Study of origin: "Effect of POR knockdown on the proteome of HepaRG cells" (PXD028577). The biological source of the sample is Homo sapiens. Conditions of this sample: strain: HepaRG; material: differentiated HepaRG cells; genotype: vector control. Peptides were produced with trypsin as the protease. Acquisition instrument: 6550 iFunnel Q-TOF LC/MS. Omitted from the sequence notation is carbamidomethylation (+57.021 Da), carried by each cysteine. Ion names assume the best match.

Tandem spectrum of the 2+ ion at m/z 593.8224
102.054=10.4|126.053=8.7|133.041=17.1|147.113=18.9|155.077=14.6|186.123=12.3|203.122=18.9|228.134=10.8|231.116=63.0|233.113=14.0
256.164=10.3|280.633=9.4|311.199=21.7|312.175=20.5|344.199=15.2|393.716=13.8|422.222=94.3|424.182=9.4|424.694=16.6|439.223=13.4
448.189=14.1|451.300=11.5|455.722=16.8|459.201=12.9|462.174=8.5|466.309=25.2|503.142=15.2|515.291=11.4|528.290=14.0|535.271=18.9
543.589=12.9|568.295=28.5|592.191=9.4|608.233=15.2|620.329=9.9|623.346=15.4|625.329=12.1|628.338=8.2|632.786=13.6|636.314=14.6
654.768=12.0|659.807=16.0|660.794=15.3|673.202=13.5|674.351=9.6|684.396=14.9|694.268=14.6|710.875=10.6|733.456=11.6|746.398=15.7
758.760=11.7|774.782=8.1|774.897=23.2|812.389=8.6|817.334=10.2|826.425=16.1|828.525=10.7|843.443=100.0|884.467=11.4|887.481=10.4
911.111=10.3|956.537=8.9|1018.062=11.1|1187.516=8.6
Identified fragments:
a(2): 203.122
b(2): 231.116
y(2): 312.175
b(3): 344.199
y(7)++: 422.222
b(5): 528.290
y(6): 746.398
y(7)-NH3: 826.425
y(7): 843.443
y(8): 956.537
Shortlist:
  VMIPSYALHR (98%)
Modified residues: none
Formula: C54H87N15O13S
Monoisotopic mass: 1185.6328 Da
Mass error: -2.2 ppm
Share of listed intensity explained: 34%
From protein: Cytochrome P450 3A4 (CYP3A4, P08684)
Taxon: Homo sapiens
Precursor neutral mass: 1185.630 Da
Residues whose order the peaks leave open: V1-M2, Y6-L8, H9-R10